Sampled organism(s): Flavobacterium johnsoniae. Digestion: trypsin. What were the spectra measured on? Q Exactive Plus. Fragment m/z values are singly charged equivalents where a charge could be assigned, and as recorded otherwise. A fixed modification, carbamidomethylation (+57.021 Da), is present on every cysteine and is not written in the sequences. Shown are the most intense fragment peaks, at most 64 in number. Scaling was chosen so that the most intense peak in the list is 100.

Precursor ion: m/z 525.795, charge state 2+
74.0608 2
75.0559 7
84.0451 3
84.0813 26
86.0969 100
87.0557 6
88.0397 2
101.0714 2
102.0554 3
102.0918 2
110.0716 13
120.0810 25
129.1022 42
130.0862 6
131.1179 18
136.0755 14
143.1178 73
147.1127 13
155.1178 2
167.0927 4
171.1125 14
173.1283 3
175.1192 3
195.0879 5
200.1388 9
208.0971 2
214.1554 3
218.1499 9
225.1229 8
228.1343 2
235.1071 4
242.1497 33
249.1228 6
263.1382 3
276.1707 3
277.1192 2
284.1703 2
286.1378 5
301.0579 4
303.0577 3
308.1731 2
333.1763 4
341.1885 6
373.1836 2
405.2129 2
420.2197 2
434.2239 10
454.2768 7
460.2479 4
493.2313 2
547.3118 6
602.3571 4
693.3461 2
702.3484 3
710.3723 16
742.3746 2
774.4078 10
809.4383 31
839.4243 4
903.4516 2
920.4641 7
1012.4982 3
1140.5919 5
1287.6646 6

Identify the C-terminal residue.
Residue: lysine (K).

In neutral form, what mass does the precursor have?
1049.575 Da, calculated as (m/z − 1.00728) × 2.

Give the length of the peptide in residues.
9 residues in total.

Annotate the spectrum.
147.1127,y1 +K
218.1499,y2 +A
333.1763,y3 +D
434.2239,y4 +T
547.3118,y5 +L
710.3723,y6 +Y
809.4383,y7 +V
242.1497,b2 +LQ
129.1022,y1-H2O
130.0862,y1-NH3
200.1388,y2-H2O
693.3461,y6-NH3
920.4641,y8-NH3
460.2479,y8-H2O^2
225.1229,b2-NH3
214.1554,a2
228.1343,QV internal
263.1382,VY internal
493.2313,YLTD internal
74.0608,immonium T
84.0451,immonium Q-NH3
84.0813,immonium K-NH3
86.0969,immonium L/I
88.0397,immonium D
101.0714,immonium Q
136.0755,immonium Y

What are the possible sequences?
LQVYLTDAK [confident, 99%]